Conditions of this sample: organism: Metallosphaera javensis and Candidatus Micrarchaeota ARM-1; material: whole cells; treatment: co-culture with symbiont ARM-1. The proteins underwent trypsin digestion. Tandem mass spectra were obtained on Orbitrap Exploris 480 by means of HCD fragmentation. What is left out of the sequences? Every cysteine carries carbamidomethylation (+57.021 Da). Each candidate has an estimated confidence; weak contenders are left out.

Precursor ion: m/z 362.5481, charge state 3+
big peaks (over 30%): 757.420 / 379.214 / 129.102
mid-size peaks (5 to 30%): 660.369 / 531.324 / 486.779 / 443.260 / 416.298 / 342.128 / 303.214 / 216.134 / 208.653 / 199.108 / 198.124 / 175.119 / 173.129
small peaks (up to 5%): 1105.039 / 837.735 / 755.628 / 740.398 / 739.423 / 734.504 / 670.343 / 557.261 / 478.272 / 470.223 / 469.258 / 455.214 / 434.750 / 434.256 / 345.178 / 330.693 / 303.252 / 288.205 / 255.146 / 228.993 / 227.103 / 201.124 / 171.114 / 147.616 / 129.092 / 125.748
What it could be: {"LSKPEDIKR": 0.99}
PTMs: none | Calculated mass: 1084.6241 Da | Precursor neutral mass: 1084.622 Da | Residues whose order the peaks leave open: none
Peak labels: y6 at 757.420, y6^2+ at 379.214, y3^2+ at 208.653, int. SK at 216.134, y2 at 303.214, y1 at 175.119, y5 at 660.369, y8^2+ at 486.779, y4 at 531.324, y7^2+ at 443.260, a2 at 173.129, y3 at 416.298, int. PED at 342.128, int. SK-H2O at 198.124, int. PE-CO at 199.108, b6 at 670.343, b2 at 201.124, y6-NH3 at 740.398, int. PE at 227.103, y7-NH3^2+ at 434.750, int. PEDI at 455.214, y7-H2O^2+ at 434.256, int. KPED at 470.223